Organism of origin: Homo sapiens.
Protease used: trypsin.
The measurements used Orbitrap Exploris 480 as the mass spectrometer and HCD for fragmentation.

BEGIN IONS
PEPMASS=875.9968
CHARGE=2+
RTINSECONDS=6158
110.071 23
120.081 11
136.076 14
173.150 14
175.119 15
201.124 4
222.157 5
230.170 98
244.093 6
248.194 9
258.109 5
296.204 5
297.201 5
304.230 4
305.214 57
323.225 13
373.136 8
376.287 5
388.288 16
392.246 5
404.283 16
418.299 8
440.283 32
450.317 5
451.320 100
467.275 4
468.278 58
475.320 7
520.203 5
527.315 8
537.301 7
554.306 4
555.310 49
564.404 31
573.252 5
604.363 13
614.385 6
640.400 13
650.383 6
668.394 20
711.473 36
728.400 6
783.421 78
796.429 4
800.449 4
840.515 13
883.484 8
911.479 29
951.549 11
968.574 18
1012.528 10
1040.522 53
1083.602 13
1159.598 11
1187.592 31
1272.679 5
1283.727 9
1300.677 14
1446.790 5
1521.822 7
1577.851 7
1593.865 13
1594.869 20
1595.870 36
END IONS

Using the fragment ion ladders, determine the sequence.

A precursor at m/z 875.9968 with charge 2+ means a neutral mass of 1749.979 Da.

Starting from water plus a proton (19.018), the y series reads from the C-terminus:
y1 451.320: +432.302 = K(+304.21)
y2 564.404: +113.084 = L/I
y3 711.473: +147.069 = F
y4 840.515: +129.042 = E
y5 968.574: +128.059 = Q
y6 1083.602: +115.028 = D
y8 1283.727: +200.125 = possibly L/I + S, or T + V (order not shown)
End of the y ladder to MH+: 467.26 = Y with the terminal +304.21

Reading from the N-terminal end, the b series starts at a proton (1.007):
b1 468.278: +467.271 = Y with the terminal +304.21
b2 555.310: +87.032 = S
b3 668.394: +113.084 = L/I
b4 783.421: +115.027 = D
b5 911.479: +128.058 = Q
b6 1040.522: +129.043 = E
b7 1187.592: +147.070 = F
b8 1300.677: +113.085 = L/I
From the last b ion up to MH+ less water: 432.30 = K(+304.21)

It matches (+304.21)-YSIDQEFLK(+304.21), which is 1749.980 Da by calculation. Caveat: nothing in these steps tells L from I.

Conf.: 99%
Explained peaks:
mz,ion
120.081,immonium F
136.076,immonium Y
201.124,internal SI
244.093,internal DQ
258.109,internal QE
305.214,whole tag
373.136,internal DQE
440.283,a1
451.320,y1
468.278,b1
520.203,internal DQEF
527.315,a2
537.301,b2-H2O
555.310,b2
564.404,y2
640.400,a3
650.383,b3-H2O
668.394,b3
711.473,y3
783.421,b4
840.515,y4
883.484,a5
911.479,b5
951.549,y5-NH3
968.574,y5
1012.528,a6
1040.522,b6
1083.602,y6
1159.598,a7
1187.592,b7
1272.679,a8
1283.727,y8
1300.677,b8